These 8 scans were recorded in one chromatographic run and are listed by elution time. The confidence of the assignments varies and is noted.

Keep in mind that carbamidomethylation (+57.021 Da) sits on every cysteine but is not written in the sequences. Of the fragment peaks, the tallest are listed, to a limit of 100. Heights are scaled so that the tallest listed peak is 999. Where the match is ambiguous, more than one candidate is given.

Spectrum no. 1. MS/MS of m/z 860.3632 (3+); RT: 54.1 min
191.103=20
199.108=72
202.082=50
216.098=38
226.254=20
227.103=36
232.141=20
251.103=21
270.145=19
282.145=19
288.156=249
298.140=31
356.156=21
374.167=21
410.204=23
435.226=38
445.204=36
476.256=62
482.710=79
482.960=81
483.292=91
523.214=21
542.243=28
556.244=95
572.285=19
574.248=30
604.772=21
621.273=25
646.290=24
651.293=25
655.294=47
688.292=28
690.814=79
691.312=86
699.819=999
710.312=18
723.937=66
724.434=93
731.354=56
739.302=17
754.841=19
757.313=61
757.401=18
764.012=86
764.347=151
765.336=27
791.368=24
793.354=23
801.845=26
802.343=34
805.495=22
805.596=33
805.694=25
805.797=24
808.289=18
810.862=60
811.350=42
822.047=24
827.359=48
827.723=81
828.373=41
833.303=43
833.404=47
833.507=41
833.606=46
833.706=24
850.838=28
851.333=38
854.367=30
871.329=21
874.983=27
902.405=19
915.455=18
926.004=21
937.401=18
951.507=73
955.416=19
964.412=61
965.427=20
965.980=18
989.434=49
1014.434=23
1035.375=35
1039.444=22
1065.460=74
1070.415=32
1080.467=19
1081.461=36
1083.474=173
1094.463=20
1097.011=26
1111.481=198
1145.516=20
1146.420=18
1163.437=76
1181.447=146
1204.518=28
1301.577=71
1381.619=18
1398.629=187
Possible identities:
- SASQAENS(+79.97)PTQPPSQSNTDHFPTA	secure
Mods: phosphorylation on S8
Annotated peaks:
ion	m/z
y2	191.103
internal PT	199.108
internal SN	202.082
internal SQ	216.098
y3-H2O	270.145
internal PPS	282.145
y3	288.156
b4-H2O	356.156
b4	374.167
internal QPPS	410.204
y4	435.226
b5	445.204
y5	572.285
b6	574.248
y12++	651.293
b7	688.292
y13-H2O++	690.814
y13-NH3++	691.312
y13++	699.819
y14-H2O++	754.841
b8-H3PO4	757.313
precursor-H2O+++	854.367
y8	902.405
y17-H2O++	937.401
b10-H3PO4	955.416
y9	989.434
b10-H2O	1035.375
b11-H3PO4	1083.474
y20-H2O++	1094.463
b11-H2O	1163.437
b11	1181.447
y11	1204.518
y12	1301.577
y13	1398.629

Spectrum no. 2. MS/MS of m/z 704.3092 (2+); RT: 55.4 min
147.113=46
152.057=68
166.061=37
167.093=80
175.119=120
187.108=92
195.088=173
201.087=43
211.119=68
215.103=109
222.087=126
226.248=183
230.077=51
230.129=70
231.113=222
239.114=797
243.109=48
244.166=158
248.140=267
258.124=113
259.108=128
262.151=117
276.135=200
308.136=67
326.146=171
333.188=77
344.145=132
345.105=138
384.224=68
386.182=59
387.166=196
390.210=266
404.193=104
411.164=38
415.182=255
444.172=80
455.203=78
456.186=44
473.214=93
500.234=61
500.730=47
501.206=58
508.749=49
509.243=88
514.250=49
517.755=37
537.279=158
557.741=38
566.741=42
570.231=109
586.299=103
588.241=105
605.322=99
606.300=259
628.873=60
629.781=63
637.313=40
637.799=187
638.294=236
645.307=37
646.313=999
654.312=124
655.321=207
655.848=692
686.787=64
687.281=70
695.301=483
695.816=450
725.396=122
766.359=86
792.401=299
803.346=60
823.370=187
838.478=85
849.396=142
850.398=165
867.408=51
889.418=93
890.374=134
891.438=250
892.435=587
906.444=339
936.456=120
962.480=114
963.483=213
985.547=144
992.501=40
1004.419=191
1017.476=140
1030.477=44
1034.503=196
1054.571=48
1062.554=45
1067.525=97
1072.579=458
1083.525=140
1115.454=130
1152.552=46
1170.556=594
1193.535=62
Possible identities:
- QFQNSVS(+79.97)FGASR	secure
Mods: phosphorylation on S7
Annotated peaks:
ion	m/z
y1	175.119
a2	248.140
b2-H2O	258.124
b2-NH3	259.108
y2	262.151
b2	276.135
y3	333.188
b3-H2O	386.182
b3-NH3	387.166
y4	390.210
b3	404.193
b4-NH3	501.206
y10-H3PO4++	517.755
y5	537.279
y10-H2O++	557.741
y10++	566.741
b5-NH3	588.241
y6-H3PO4	606.300
precursor-H3PO4++	655.321
precursor-H2O++	695.301
y8-H3PO4	792.401
y7	803.346
y8	890.374
y9-H3PO4	906.444
y9	1004.419
y10-H3PO4	1034.503
y10-NH3	1115.454
Likely interfering peptide: DVEAVPGEGFQTR/2 at m/z 702.84, with b2 215.103, b3 344.145, b4 415.182, b5 514.250, y8 891.438

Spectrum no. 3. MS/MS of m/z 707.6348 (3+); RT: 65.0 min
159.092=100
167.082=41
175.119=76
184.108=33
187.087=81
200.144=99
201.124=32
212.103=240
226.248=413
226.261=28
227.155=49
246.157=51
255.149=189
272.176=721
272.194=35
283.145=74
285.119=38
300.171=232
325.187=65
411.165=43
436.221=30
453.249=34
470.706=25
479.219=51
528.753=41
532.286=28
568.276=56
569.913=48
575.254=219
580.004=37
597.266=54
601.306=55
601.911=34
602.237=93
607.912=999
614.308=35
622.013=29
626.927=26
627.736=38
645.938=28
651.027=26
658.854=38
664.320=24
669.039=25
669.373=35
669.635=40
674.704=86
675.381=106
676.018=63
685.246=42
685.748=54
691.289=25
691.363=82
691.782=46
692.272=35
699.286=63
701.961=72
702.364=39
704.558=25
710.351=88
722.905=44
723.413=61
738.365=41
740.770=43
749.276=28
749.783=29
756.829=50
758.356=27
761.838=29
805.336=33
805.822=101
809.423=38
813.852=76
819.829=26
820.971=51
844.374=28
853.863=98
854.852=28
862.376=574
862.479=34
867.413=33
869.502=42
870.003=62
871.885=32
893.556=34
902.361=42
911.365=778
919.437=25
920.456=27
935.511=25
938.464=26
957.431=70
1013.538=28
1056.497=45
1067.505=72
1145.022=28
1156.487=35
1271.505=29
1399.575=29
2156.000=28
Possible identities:
- WLPNIQDCEEHS(+79.97)AQSAR	probable
- WLPNIQDCEEHSAQS(+79.97)AR	outside chance
Too few site-determining ions to place the modification firmly.
Mods: phosphorylation on S12
Annotated peaks, assuming the first:
ion	m/z
immonium W	159.092
y1	175.119
y2	246.157
a2	272.176
b2	300.171
internal LPN	325.187
internal PNIQ	453.249
y5	532.286
internal PNIQD	568.276
y6-H3PO4	601.306
y15+++	607.912
y10++	627.736
y11++	685.246
y11++ iso1	685.748
y6	699.286
precursor-NH3+++	701.961
y7-H3PO4	738.365
y12-NH3++	740.770
y12++	749.276
y12++ iso1	749.783
y13-H3PO4++	756.829
y13++	805.822
y14-H3PO4++	813.852
y15-H3PO4++	862.376
y8-H3PO4	867.413
y15-H2O++	902.361
y15++	911.365
y11-H3PO4	1271.505
y12-H3PO4	1399.575

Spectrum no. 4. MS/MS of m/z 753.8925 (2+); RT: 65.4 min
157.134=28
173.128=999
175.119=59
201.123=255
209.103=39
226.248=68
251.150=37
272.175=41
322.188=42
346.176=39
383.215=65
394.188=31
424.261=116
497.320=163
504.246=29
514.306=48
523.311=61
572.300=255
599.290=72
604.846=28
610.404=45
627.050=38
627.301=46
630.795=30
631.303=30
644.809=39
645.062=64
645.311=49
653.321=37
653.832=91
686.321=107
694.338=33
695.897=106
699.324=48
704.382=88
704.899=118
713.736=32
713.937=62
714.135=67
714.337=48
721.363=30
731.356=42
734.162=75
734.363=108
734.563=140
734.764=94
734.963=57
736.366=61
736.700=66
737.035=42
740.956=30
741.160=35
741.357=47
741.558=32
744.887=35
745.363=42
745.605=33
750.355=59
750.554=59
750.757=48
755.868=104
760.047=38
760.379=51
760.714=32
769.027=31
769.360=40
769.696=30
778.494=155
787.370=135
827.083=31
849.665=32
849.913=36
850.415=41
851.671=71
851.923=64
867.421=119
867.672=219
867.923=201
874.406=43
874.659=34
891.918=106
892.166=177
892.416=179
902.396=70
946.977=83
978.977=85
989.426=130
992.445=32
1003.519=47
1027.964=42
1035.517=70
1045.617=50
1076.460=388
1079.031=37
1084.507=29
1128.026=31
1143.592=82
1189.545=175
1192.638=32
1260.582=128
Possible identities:
- LSYPTS(+79.97)PALPKPR	secure
Mods: phosphorylation on S6
Annotated peaks:
ion	m/z
a2	173.128
y1	175.119
b2	201.123
y2	272.175
b3-H2O	346.176
y8-H3PO4++	424.261
y4	497.320
y10-H3PO4++	523.311
y10++	572.300
y11-H3PO4++	604.846
y5	610.404
b6-H3PO4	631.303
y11++	653.832
precursor-H3PO4++	704.899
precursor-H2O++	744.887
y7	778.494
b9-H2O	992.445
y10-H3PO4	1045.617
y10	1143.592

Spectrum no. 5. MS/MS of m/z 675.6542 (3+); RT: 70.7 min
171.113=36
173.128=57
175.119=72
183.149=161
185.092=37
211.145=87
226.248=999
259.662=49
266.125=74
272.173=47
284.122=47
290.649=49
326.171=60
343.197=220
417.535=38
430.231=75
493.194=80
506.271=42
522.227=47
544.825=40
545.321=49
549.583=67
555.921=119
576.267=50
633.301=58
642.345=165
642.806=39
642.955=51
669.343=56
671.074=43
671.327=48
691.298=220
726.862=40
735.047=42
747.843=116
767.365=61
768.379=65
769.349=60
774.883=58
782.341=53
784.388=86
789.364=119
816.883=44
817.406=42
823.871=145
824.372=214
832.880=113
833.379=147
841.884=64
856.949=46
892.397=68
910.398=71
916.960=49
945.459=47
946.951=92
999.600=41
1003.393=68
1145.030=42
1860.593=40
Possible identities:
- HQPLHSLSS(+79.97)QEGLTSPIN	uncertain
- HQPLHSLS(+79.97)SQEGLTSPIN	outside chance
- HQPLHS(+79.97)LSSQEGLTSPIN	outside chance
Too few site-determining ions to place the modification firmly.
Annotated peaks, assuming the first:
ion	m/z
b2	266.125
y3-NH3	326.171
y3	343.197
y4	430.231
b12++	691.298
b13++	747.843
b14-H2O++	789.364
b15-H2O++	832.880
b15-NH3++	833.379
b15++	841.884
b17++	946.951

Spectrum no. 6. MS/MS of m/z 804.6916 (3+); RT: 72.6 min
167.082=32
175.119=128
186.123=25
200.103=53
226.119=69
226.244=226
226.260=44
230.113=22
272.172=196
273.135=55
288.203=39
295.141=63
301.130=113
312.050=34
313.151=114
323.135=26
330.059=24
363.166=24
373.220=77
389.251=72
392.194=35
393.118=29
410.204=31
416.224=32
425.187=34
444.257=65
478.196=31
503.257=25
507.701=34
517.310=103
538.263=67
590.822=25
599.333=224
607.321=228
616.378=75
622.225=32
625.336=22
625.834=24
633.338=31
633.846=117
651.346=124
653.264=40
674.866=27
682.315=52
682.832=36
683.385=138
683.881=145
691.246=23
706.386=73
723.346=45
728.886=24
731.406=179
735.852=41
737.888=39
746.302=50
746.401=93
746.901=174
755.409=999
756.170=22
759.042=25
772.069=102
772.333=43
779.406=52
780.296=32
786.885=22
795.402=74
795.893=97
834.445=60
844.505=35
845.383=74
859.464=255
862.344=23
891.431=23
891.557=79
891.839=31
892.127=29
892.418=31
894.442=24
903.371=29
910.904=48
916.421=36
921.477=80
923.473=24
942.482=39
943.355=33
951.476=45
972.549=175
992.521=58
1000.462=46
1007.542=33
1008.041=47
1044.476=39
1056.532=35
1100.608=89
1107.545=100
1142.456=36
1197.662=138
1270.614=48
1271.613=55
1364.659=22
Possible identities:
- TQS(+79.97)PQSAYAQYDASQVYATPR	probable
- T(+79.97)QSPQSAYAQYDASQVYATPR	outside chance
Too few site-determining ions to place the modification firmly.
Mods: phosphorylation on S3
Annotated peaks, assuming the first:
ion	m/z
y1	175.119
b2	230.113
y2	272.172
internal PQS-H2O	295.141
internal PQS	313.151
internal YAQ	363.166
y3	373.220
internal QS(+79.97)P	393.118
y4	444.257
internal AQYD	478.196
y5	607.321
b5	622.225
b7-H3PO4	682.315
b6-H2O	691.246
y6	706.386
b7	780.296
y7	834.445
b8-H3PO4	845.383
b9-H3PO4	916.421
y8	921.477
b8	943.355
y9	992.521
b10-H3PO4	1044.476
y10	1107.545
b10	1142.456
y11	1270.614
y11 iso1	1271.613

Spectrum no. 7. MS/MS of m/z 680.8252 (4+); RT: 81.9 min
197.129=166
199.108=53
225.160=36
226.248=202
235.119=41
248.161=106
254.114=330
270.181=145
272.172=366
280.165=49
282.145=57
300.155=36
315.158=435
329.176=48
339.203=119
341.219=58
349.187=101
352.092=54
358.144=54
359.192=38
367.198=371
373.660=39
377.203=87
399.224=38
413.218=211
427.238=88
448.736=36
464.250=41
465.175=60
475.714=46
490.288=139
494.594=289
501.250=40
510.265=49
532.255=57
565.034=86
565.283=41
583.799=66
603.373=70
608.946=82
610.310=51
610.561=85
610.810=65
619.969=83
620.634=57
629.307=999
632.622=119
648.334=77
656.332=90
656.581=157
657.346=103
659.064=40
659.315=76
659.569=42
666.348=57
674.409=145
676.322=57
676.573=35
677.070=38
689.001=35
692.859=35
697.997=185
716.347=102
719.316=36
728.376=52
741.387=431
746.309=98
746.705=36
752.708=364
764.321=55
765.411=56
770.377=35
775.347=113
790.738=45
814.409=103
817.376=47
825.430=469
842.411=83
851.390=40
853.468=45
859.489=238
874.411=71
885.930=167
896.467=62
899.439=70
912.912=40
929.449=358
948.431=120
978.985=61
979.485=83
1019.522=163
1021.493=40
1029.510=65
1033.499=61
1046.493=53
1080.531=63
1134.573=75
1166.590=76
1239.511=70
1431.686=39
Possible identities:
- S(+79.97)PSLPTTVSSSDPHLTHAPVPMEPR	favoured
- SPS(+79.97)LPTTVSSSDPHLTHAPVPMEPR	outside chance
Too few site-determining ions to place the modification firmly.
Annotated peaks, assuming the first:
ion	m/z
internal PV	197.129
internal PT	199.108
internal PH	235.119
b3-H3PO4	254.114
y2	272.172
internal PTT-H2O	282.145
internal PTT	300.155
y5++	315.158
b3	352.092
internal PME	358.144
b4-H3PO4	367.198
internal SLPT	399.224
y7++	413.218
y8++	448.736
b5-H3PO4	464.250
b4	465.175
y13+++	494.594
y4	532.255
b17+++	608.946
y17+++	619.969
y5	629.307
b18+++	632.622
precursor-H3PO4++++	656.332
precursor-H3PO4++++ iso1	656.581
internal PHLTHA	657.346
b7-H3PO4	666.348
precursor-H2O++++	676.322
precursor-NH3++++	676.573
y12++	692.859
b20+++	697.997
y6	728.376
y13++	741.387
b7-H2O	746.309
y21+++	752.708
b7	764.321
b8-H3PO4	765.411
y7	825.430
y15++	842.411
y16++	885.930
y8	896.467
b18-H3PO4++	899.439
b17++	912.912
y17++	929.449
b18++	948.431
y18++	978.985
y18++ iso1	979.485
y19++	1029.510
b20++	1046.493
y10	1134.573
b12	1239.511
Likely interfering peptide: GLVACTGSQFCGQAIIETK/3 at m/z 680.67, with y2 248.161, b3 270.181, b4 341.219, y3 377.203, y4 490.288, b5 501.250, y5 603.373, b7 659.315, y6 674.409, y8 859.489, b9 874.411, y9 1019.522, y10 1166.590

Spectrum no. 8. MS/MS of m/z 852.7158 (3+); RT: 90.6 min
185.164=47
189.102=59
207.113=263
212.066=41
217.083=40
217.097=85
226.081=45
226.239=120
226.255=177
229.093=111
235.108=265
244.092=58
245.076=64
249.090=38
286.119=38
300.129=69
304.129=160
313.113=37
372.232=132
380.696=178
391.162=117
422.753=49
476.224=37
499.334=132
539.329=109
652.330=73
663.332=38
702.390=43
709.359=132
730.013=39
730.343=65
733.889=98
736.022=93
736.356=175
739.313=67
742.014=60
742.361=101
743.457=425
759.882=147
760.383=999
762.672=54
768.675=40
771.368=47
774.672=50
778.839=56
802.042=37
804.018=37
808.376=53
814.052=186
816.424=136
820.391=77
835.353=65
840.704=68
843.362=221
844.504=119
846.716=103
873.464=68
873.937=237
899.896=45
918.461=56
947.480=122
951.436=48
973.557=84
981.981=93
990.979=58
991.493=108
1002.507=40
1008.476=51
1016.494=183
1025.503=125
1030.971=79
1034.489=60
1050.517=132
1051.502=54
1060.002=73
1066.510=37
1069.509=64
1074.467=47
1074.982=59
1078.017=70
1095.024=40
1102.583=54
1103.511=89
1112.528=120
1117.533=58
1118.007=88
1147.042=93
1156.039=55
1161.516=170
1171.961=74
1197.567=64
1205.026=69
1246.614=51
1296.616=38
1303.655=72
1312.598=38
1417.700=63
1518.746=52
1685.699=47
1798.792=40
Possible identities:
- FSSSSS(+79.97)FDLTNGGSEETPFPVKR	probable
Mods: phosphorylation on S6
Annotated peaks:
ion	m/z
a2	207.113
b2-H2O	217.097
b2	235.108
b3-H2O	304.129
y6++	372.232
b4-H2O	391.162
y7++	422.753
y4	499.334
y12++	652.330
y13++	709.359
y6	743.457
y14++	759.882
y15++	816.424
y7	844.504
precursor-H2O+++	846.716
y16++	873.937
y17++	947.480
y8	973.557
y18-H3PO4++	981.981
y19-H3PO4++	1025.503
y18++	1030.971
y19++	1074.467
y9	1102.583
y21-H3PO4++	1112.528
y20++	1118.007
y22-H3PO4++	1156.039
y21++	1161.516
y22++	1205.026
y12	1303.655
y13	1417.700
y14	1518.746
Likely interfering peptide: NNAGFPHNVVFDEDEIPSGVDASK/3 at m/z 853.40, with b2 229.093, b3 300.129, y7 663.332, y8 760.383, y9 873.464, y10 1002.507, b10 1050.517, y11 1117.533, b12 1312.598, b16 1798.792

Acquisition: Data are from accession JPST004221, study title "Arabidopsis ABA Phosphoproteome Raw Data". Sample origin: Arabidopsis thaliana. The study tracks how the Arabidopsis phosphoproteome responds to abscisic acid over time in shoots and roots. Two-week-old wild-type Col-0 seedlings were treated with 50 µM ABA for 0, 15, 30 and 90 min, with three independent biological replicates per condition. Conditions of this sample: strain: Col-0; genotype: wild type; material: shoot; treatment: abscisic acid (ABA); dose: 50 µM; time: 90 min; extract: phosphopeptide enrichment (HAMMOC). The protease used was trypsin. Run on Q Exactive, fragmented with HCD.